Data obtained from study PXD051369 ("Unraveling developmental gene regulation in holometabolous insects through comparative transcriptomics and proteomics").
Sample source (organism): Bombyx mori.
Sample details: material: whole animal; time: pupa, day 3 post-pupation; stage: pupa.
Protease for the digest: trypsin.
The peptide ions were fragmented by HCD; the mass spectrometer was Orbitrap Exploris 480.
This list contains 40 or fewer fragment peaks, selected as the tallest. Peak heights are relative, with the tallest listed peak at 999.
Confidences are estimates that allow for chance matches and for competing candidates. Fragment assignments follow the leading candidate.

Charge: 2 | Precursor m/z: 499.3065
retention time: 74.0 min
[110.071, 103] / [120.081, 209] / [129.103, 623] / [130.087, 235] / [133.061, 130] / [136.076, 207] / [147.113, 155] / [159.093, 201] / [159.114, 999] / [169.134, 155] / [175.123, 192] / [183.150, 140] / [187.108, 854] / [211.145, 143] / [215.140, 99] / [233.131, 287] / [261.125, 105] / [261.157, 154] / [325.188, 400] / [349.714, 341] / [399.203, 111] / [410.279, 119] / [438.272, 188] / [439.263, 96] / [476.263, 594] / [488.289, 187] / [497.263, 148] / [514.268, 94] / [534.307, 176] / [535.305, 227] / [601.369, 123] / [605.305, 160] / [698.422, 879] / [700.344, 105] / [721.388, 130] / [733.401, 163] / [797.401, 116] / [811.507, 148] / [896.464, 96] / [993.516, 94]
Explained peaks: 129.103 y1-H2O, 130.087 y1-NH3, 147.113 y1, 159.114 a2, 183.150 int(IP-CO), 187.108 b2, 211.145 int(IP), 261.157 y2, 325.188 int(PLN), 349.714 y6++, 438.272 int(IPLN), 488.289 y4, 601.369 y5, 698.422 y6, 811.507 y7
Proposed peptides:
- SVIPLNINK (0.99)
Modified residues: none | Formula: C45H80N12O13 | Neutral mass: 996.598 Da
Apparently also in the isolation window: M[Oxidation]IELPYKEPGFR, 3+, precursor 499.26. Ions: 476.263 y4, 605.305 y5, 733.401 y6, 896.464 y7, 993.516 y8